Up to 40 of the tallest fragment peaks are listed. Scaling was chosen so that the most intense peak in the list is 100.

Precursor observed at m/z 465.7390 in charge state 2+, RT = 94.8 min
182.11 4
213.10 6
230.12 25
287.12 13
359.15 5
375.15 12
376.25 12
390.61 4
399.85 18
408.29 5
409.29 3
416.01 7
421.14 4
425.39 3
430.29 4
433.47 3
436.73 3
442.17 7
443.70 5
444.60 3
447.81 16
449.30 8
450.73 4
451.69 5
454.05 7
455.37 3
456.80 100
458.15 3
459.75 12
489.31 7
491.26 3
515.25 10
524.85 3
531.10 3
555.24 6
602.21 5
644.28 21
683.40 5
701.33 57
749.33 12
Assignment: (+229.16)-GIDEGPN
Confidence: 95%
Modified residues: a TMT 6/10/11-plex tag on the N-terminus
Elemental formula: C36[13C]4H64N9[15N]O15
Theoretical neutral mass: 929.4657 Da
Share of listed intensity explained: 55%
Bonds covered: 3 of 6
From protein: Glycerol-3-phosphate dehydrogenase [NAD(+)], cytoplasmic (Gpd1, O35077)
Protein positions: 121-127
Protein's organism: Rattus norvegicus
Order not fixed by the main ion series: G1-I2, E4-G5, P6-N7
Annotation: 213.10 (y2-17); 230.12 (y2); 287.12 (y3 or b1); 456.80 (precursor-18^2+); 515.25 (b3); 531.10 (y5); 644.28 (y6 or b4); 683.40 (b5-18); 701.33 (b5)

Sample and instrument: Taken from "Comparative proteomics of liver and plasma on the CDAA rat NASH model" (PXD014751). In terms of species, the sample is from Rattus norvegicus. Sample conditions: strain: Han Wistar (RjHan:WI); time: 12 weeks on diet; diet: CDAA and CSAA animals mixed in one TMT plex. Digestion: trypsin. Fragmentation by CID; spectra measured on Orbitrap Fusion Lumos. Fragment tolerance: 0.5 m/z.